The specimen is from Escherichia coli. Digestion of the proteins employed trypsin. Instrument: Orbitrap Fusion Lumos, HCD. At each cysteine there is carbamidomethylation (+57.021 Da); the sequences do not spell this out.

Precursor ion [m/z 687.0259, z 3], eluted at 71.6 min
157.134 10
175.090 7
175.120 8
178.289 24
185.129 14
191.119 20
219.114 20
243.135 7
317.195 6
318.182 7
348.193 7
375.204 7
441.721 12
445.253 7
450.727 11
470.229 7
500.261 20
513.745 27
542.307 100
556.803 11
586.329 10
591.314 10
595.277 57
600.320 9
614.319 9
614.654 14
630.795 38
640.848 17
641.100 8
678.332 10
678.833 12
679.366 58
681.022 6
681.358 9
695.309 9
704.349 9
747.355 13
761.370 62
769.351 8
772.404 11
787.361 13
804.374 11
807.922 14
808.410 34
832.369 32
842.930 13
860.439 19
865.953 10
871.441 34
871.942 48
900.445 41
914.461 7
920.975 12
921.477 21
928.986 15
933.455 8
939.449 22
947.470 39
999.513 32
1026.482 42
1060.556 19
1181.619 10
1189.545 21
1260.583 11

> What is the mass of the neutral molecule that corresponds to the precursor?
In daltons, 2058.056, from (m/z − 1.00728) × 3.

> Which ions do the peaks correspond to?
175.120 (y1), 317.195 (y3), 445.253 (y5), 542.307 (y6), 679.366 (y7), 808.410 (y8), 939.449 (y9), 470.229 (y9^2+), 1026.482 (y10), 513.745 (y10^2+), 1189.545 (y11), 595.277 (y11^2+), 1260.583 (y12), 630.795 (y12^2+), 842.930 (y16^2+), 871.441 (y17^2+), 920.975 (y18^2+), 614.319 (y18^3+), 219.114 (b2), 318.182 (b3), 375.204 (b4), 871.942 (b17^2+), 678.332 (y13-18^2+), 191.119 (a2), 681.022 (p-18^3+), 157.134 (internal-IA-28), 185.129 (internal-IA), 348.193 (internal-IAY), 614.654 (y18^3+ iso1), 678.833 (y13-18^2+ iso1), 681.358 (p-18^3+ iso1), 921.477 (y18^2+ iso1)

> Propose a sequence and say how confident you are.
AFVGPTLIAYSMEHPGAAAR (90%)